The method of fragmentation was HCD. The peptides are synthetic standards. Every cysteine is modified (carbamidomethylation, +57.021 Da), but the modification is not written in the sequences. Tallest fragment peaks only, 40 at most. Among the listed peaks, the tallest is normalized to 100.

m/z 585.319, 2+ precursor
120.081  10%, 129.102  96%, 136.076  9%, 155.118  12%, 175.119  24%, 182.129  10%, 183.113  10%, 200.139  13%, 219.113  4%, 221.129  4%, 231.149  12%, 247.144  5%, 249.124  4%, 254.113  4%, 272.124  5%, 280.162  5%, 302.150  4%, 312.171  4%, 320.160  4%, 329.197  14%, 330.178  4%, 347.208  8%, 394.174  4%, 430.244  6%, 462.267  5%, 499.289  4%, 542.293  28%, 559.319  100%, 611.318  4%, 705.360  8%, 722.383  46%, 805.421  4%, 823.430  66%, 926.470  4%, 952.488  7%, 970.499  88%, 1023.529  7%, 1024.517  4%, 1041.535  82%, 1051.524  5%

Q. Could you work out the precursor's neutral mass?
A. 1168.623 Da, calculated as (m/z − 1.00728) × 2.

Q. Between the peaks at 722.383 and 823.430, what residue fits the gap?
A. The gap comes to 101.047. The residue that fits is threonine (T), residue mass 101.048.

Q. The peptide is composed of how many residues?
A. A total of 10 residues.

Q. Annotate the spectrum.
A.
m/z 175.119: y1
m/z 462.267: y4
m/z 559.319: y5
m/z 280.162: y5++
m/z 722.383: y6
m/z 823.430: y7
m/z 970.499: y8
m/z 1041.535: y9
m/z 200.139: b2
m/z 347.208: b3
m/z 611.318: b5
m/z 542.293: y5-NH3
m/z 705.360: y6-NH3
m/z 805.421: y7-H2O
m/z 952.488: y8-H2O
m/z 1023.529: y9-H2O
m/z 1024.517: y9-NH3
m/z 182.129: b2-H2O
m/z 183.113: b2-NH3
m/z 329.197: b3-H2O
m/z 330.178: b3-NH3
m/z 430.244: b4-H2O
m/z 219.113: internal-AF
m/z 221.129: internal-FT-CO
m/z 249.124: internal-FT
m/z 254.113: internal-PSS-H2O
m/z 272.124: internal-PSS
m/z 302.150: internal-AFT-H2O
m/z 320.160: internal-AFT
m/z 120.081: immonium F
m/z 136.076: immonium Y

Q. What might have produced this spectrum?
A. KAFTYPSSLR
Posterior probability: 0.99

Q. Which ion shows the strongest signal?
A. At m/z 559.319: y5, corresponding to the last 5 residues (PSSLR), charge 1+.

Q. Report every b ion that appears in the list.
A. b2, b3 and b5.